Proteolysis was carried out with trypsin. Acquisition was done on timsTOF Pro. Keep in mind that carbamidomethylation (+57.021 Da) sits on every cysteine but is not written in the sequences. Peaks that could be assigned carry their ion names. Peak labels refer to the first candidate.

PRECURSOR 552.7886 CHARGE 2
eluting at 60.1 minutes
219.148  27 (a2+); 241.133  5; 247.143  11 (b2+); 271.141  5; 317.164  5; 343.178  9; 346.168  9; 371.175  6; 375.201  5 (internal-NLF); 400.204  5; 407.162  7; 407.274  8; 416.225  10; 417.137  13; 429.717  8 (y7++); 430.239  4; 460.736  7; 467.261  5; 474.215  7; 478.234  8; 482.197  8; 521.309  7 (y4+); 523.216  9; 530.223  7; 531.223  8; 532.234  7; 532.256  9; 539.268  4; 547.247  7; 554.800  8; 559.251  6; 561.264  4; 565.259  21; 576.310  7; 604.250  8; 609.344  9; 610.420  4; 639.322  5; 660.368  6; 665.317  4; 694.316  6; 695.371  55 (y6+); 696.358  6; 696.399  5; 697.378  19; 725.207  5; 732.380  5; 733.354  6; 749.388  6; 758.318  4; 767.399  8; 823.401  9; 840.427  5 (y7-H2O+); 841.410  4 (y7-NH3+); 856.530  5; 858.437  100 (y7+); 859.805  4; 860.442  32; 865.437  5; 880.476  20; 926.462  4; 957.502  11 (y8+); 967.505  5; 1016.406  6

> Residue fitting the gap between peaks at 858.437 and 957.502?
The two peaks differ by 99.065; this matches valine (V), residue mass 99.068.

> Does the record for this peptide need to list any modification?
Nope.

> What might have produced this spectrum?
FVYSSNLFK (confident, 99%)

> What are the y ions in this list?
y4, y6, y7 and y8.

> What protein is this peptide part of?
Phospholipid/cholesterol/gamma-HCH transport system ATP-binding protein (SAMN05444388_103436, A0A1M5LER4), residues 236 to 244; it is shared, with other genes numbering 1.

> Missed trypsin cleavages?
None present.

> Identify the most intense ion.
The peak at m/z 858.437 belongs to y7+, i.e. the last 7 residues (YSSNLFK), charge 1+.